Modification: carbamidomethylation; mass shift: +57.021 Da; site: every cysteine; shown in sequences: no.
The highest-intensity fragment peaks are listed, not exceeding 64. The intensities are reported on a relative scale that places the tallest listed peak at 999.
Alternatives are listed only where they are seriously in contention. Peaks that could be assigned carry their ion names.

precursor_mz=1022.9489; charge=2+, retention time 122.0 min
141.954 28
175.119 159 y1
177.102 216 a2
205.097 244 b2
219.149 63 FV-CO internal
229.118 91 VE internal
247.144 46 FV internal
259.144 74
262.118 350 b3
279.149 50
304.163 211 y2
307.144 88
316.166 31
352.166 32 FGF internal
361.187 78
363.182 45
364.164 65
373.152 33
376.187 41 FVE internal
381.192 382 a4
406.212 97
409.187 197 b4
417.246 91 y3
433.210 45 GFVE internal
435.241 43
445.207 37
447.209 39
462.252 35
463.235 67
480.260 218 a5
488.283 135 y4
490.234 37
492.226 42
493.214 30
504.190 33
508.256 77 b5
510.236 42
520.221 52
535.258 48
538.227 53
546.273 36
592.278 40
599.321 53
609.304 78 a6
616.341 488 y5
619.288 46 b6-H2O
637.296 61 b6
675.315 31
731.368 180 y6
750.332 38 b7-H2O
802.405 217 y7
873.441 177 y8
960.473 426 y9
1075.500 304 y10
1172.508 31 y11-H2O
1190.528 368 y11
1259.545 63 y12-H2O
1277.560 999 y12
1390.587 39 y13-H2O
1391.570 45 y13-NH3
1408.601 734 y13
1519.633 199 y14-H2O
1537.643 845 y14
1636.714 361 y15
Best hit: GFGFVEMSDDSAADQAIER
Posterior probability: 0.99
Modifications: none
Theoretical neutral mass: 2043.8844 Da
Bond coverage: 17 of 18
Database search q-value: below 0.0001
Protein: RNA-binding protein (B9G79_16620, A0A1Z3NCC2)
Protein positions: 45-63
Measured neutral mass: 2043.883 Da
Order not fixed by the main ion series: G1-F2

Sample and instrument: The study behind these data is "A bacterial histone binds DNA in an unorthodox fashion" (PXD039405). The protease here was trypsin. Fragmented by HCD.